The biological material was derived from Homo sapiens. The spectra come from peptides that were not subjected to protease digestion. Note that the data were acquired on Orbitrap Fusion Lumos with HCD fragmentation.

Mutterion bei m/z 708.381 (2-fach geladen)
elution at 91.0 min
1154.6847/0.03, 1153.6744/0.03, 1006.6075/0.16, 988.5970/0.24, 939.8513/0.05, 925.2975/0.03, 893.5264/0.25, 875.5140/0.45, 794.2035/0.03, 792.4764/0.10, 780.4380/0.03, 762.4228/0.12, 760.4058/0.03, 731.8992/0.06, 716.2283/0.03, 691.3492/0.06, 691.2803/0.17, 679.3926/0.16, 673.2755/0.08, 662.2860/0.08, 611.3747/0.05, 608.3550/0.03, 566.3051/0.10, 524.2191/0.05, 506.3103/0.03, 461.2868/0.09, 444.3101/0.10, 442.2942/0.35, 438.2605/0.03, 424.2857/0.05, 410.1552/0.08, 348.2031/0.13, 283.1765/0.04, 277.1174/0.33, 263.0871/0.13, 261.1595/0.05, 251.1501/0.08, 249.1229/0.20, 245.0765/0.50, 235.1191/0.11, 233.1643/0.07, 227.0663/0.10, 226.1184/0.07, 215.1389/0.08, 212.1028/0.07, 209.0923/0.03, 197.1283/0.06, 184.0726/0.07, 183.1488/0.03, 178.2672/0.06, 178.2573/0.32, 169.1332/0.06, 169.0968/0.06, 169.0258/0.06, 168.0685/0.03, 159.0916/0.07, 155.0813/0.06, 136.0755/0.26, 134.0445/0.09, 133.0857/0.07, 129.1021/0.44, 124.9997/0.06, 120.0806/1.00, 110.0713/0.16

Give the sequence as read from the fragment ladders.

Precursor m/z 708.381, charge 2+, neutral mass 1414.747 Da.

Starting from water plus a proton (19.018), the y series reads from the C-terminus:
y1 134.0445: +115.0267 = D
y2 263.0871: +129.0426 = E
y3 410.1552: +147.0681 = F
Subtract the last y ion from the whole peptide (MH+): 1005.60 = residues left unassigned

The b-ion series, read from the N-terminus, with a start of 1.007 (one proton):
b ion 348.2031: +347.1958 = residues left unassigned
b ion 461.2868: +113.0837 = L/I
b ion 608.3550: +147.0682 = F
b ion 679.3926: +71.0376 = A
b ion 792.4764: +113.0838 = L/I
b ion 893.5264: +101.0500 = T
b ion 1006.6075: +113.0811 = L/I
b ion 1153.6744: +147.0669 = F
Between the last b ion and the whole peptide (MH+ - H2O): 244.07 = a gap that fits D + E, or M(+15.99) + P (order open)

The steps fix {347.1958}LFALTLFED, where a mass stands for residues that they leave open. Leu and Ile weigh the same, so both are written L.

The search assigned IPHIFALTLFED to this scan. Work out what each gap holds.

Gap 347.1958 -> IPH (347.196)
Total: 1414.750 Da calculated, 1414.747 Da from the precursor.

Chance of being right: 99%
Fragment ions: 134.04 -> y1, 263.09 -> y2, 410.16 -> y3, 348.20 -> b3, 461.29 -> b4, 608.36 -> b5, 679.39 -> b6, 792.48 -> b7, 893.53 -> b8, 1006.61 -> b9, 1153.67 -> b10, 245.08 -> y2-H2O, 875.51 -> b8-H2O, 438.26 -> b8-H2O++, 988.60 -> b9-H2O, 183.15 -> a2, 197.13 -> internal-LT-H2O, 215.14 -> internal-LT, 233.16 -> internal-IF-CO, 235.12 -> internal-PH, 249.12 -> internal-FE-CO, 251.15 -> internal-HI, 261.16 -> internal-IF, 277.12 -> internal-FE, 566.31 -> internal-PHIFA, 110.07 -> imm. H, 120.08 -> imm. F, 1154.68 -> b10 iso1